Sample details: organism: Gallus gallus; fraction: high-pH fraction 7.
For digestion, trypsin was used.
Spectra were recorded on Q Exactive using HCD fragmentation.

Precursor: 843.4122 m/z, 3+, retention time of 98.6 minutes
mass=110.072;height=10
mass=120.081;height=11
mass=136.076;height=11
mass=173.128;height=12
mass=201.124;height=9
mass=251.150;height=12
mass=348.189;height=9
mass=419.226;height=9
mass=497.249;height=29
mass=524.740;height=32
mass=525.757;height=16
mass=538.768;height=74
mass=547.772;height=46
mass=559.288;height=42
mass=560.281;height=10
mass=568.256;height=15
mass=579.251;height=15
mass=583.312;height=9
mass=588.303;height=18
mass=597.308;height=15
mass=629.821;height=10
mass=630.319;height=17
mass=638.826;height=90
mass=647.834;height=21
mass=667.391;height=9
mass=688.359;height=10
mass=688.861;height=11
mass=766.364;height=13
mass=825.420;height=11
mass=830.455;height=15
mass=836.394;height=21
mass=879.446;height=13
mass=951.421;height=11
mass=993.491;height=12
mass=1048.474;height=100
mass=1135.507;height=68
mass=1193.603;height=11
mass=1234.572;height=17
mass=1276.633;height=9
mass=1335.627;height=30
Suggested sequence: HIGHTGYLNTVTVSPDGSLC(+57.02)ASGGK
Probability: 99%
Close rivals: none
PTMs: carbamidomethylation on C20
Monoisotopic mass: 2527.2125 Da
Matched intensity: 83%
Cleavages seen: 14 of 24
Specificity: one end was not made by the enzyme
Peak labels: 348.189 (y4); 419.226 (y5); 579.251 (y6); 836.394 (y9); 951.421 (y10); 1048.474 (y11); 524.740 (y11(2+)); 1135.507 (y12); 568.256 (y12(2+)); 1234.572 (y13); 1335.627 (y14); 251.150 (b2); 766.364 (b7); 879.446 (b8); 993.491 (b9); 497.249 (b9(2+)); 547.772 (b10(2+)); 1193.603 (b11); 597.308 (b11(2+)); 647.834 (b12(2+)); 538.768 (b10-H2O(2+)); 588.303 (b11-H2O(2+)); 1276.633 (b12-H2O); 638.826 (b12-H2O(2+)); 688.359 (b13-H2O(2+)); 173.128 (internal TV-CO); 201.124 (internal TV); 110.072 (Imm-H); 136.076 (Imm-Y); 688.861 (b13-H2O(2+) iso1)